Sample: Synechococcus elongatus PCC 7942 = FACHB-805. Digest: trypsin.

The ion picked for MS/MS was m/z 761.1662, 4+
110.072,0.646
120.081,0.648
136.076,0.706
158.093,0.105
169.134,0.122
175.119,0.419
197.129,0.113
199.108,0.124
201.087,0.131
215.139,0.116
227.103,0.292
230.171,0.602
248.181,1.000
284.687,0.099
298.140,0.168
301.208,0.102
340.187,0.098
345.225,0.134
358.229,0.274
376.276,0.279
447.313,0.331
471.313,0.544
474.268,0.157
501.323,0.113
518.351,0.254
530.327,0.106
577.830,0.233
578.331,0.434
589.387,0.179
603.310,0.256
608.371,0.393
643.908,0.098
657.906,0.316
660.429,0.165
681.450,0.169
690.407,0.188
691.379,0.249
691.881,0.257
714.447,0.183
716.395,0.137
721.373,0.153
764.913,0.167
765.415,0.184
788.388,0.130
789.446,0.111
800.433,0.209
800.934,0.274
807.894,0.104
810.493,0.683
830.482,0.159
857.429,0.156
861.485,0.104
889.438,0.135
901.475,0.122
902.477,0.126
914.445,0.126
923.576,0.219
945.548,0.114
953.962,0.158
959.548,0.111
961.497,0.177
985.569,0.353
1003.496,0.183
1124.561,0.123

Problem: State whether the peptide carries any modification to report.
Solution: Yes. Reportable: a TMT 6/10/11-plex tag on the N-terminus.

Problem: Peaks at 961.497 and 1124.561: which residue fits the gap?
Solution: They sit 163.064 apart, and that matches tyrosine (Y) (residue mass 163.063).

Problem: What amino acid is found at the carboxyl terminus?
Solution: R, that is, arginine.

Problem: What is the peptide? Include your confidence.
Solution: (+229.16)-QIPLEILVEGDREPVYGSTLEELGR
Confidence: 0.99

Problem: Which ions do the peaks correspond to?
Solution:
imm(Y) 136.076
y1-NH3 158.093
y1 175.119
intact tag 230.171
int. PLE 340.187
y3 345.225
b1 358.229
b2 471.313
y4 474.268
y5 603.310
b4 681.450
y6 716.395
b5 810.493
b13^2+ 861.485
y16^2+ 889.438
b6 923.576
y17^2+ 953.962
b15^2+ 959.548
y9 961.497
y18^2+ 1003.496
y10 1124.561

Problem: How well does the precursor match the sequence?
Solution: Theory gives m/z 761.1644; the error is then +2.4 ppm.

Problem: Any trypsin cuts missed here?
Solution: The enzyme failed to cut after R12, giving a count of 1.